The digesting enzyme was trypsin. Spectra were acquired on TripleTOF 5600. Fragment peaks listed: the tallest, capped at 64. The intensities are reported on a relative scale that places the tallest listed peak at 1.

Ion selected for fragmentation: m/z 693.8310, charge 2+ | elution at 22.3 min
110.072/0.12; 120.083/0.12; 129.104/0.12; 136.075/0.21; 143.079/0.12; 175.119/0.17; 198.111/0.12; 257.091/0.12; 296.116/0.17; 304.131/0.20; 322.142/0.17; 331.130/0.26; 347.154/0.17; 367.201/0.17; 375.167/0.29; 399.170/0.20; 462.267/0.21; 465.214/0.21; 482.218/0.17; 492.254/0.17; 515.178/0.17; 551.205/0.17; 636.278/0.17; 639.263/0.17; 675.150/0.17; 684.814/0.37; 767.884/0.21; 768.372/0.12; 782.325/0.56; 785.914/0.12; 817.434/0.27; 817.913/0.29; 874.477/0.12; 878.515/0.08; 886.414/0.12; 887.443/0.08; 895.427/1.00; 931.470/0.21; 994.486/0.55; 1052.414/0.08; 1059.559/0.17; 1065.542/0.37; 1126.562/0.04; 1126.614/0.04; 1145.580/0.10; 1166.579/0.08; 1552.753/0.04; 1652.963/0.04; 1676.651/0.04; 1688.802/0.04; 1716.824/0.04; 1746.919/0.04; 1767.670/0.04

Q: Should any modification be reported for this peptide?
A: None to report.

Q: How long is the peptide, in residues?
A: Number of residues: 13.

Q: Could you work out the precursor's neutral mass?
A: Applying (m/z − 1.00728) × 2 yields 1385.647 Da.

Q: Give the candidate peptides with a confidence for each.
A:
- GYTAVLDNADGYK (confidence 99%)

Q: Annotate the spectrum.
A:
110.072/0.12 [unknown]; 120.083/0.12 [unknown]; 129.104/0.12 [y1-18]; 136.075/0.21 [Imm-Y]; 143.079/0.12 [unknown]; 175.119/0.17 [unknown]; 198.111/0.12 [unknown]; 257.091/0.12 [unknown]; 296.116/0.17 [unknown]; 304.131/0.20 [b3-18]; 322.142/0.17 [b3]; 331.130/0.26 [unknown]; 347.154/0.17 [unknown]; 367.201/0.17 [y3]; 375.167/0.29 [b4-18]; 399.170/0.20 [unknown]; 462.267/0.21 [unknown]; 465.214/0.21 [unknown]; 482.218/0.17 [y4]; 492.254/0.17 [b5]; 515.178/0.17 [unknown]; 551.205/0.17 [unknown]; 636.278/0.17 [unknown]; 639.263/0.17 [unknown]; 675.150/0.17 [unknown]; 684.814/0.37 [p-18(2+)]; 767.884/0.21 [unknown]; 768.372/0.12 [unknown]; 782.325/0.56 [y7]; 785.914/0.12 [unknown]; 817.434/0.27 [unknown]; 817.913/0.29 [unknown]; 874.477/0.12 [unknown]; 878.515/0.08 [unknown]; 886.414/0.12 [unknown]; 887.443/0.08 [b9-18]; 895.427/1.00 [y8]; 931.470/0.21 [unknown]; 994.486/0.55 [y9]; 1052.414/0.08 [unknown]; 1059.559/0.17 [unknown]; 1065.542/0.37 [y10]; 1126.562/0.04 [unknown]; 1126.614/0.04 [unknown]; 1145.580/0.10 [unknown]; 1166.579/0.08 [y11]; 1552.753/0.04 [unknown]; 1652.963/0.04 [unknown]; 1676.651/0.04 [unknown]; 1688.802/0.04 [unknown]; 1716.824/0.04 [unknown]; 1746.919/0.04 [unknown]; 1767.670/0.04 [unknown]

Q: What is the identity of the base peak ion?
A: The ion observed at m/z 895.427 is y8. It represents the last 8 residues (LDNADGYK), charge 1+.

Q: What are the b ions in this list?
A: b3 and b5.

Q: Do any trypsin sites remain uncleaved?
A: No missed cleavages.

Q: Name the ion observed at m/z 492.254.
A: Ion: b5. m/z: 492.254. Corresponds to the first 5 residues (GYTAV), charge 1+.